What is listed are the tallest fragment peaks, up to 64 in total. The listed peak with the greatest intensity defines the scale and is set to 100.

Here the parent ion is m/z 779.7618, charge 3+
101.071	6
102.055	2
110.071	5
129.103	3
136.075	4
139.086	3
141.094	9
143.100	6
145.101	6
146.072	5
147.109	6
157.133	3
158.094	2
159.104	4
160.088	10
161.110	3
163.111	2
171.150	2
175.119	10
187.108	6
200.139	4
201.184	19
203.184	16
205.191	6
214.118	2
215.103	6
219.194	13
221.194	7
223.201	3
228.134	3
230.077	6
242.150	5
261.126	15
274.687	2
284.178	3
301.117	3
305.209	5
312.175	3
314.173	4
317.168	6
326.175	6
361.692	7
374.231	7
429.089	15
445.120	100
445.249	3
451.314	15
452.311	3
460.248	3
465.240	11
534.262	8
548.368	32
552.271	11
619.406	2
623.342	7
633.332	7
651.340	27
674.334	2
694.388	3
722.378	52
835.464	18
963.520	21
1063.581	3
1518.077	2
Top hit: (itraq8)-C(cam)SVAIQVVDVNDNAPK(itraq8)
ID confidence: firm
Mods: an iTRAQ 8-plex tag on the N-terminus, carbamidomethylation on C1 and an iTRAQ 8-plex tag on K16; Calculated mass: 2336.2620 Da; Explained intensity: 39%; Cleavages seen: 9 of 15; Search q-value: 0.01; Protein match: RCG49561 (Pcdhb10, A6J366); Protein positions: 326-341; Neutral mass: 2336.264 Da; Order taken from the database: V7-N13
Peaks accounted for:
451.314 y1+
548.368 y2+
274.687 y2++
619.406 y3+
465.240 b1+
552.271 b2+
651.340 b3+
722.378 b4+
835.464 b5+
963.520 b6+
534.262 b2-H2O+
633.332 b3-H2O+
623.342 a3+
694.388 a4+
301.117 DNA internal
314.173 VVD internal
101.071 immonium Q
305.209 cleaved tag
452.311 y1+ 13C

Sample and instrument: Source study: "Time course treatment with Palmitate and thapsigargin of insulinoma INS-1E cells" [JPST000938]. This sample is of Rattus rattus origin. The sample: material: INS-1E insulinoma cells; strain: INS-1E. Protein cleavage by trypsin. Precursors were fragmented using HCD; instrument: LTQ Orbitrap Velos.